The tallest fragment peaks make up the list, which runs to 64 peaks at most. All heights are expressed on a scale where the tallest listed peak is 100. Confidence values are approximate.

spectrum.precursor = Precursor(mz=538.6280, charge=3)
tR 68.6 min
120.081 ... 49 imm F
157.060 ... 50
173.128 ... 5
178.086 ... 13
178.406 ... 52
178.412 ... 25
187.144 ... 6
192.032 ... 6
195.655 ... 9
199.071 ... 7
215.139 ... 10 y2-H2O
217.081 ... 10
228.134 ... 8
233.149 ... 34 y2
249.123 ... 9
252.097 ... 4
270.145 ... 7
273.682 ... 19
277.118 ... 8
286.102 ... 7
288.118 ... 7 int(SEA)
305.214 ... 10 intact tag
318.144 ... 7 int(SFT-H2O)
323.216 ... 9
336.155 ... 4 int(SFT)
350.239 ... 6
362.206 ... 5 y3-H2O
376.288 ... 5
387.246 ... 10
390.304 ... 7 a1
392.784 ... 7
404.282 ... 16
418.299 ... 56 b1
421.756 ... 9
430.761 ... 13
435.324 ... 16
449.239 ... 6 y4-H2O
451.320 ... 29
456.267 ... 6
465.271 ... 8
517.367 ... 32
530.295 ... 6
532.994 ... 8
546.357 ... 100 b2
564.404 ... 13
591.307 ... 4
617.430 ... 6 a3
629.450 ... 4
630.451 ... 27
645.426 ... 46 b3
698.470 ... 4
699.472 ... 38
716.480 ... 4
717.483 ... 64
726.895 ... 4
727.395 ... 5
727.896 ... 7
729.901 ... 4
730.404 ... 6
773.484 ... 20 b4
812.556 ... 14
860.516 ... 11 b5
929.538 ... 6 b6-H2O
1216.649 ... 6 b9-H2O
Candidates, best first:
* [+304.2071]-IQVQSSEASFTL (99%)
Mods: a TMTpro tag on the N-terminus
Share of listed intensity explained: 38%
Backbone bonds with an ion: 6 of 11
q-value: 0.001
Neutral mass: 1612.862 Da

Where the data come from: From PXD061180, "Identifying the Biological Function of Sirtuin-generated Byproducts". In terms of species, the sample is from Homo sapiens. Experimental condition: strain: HCT116; material: cell lysate; extract: soluble fraction after 48-58 °C heat gradient; multiplexed treatments: water control, O-acetyl-ADP-ribose, ADP-ribose, nicotinamide, NAD, AMP (1 mM each). enzyme=trypsin. The spectra come from Orbitrap Fusion Lumos, and fragmentation was by HCD.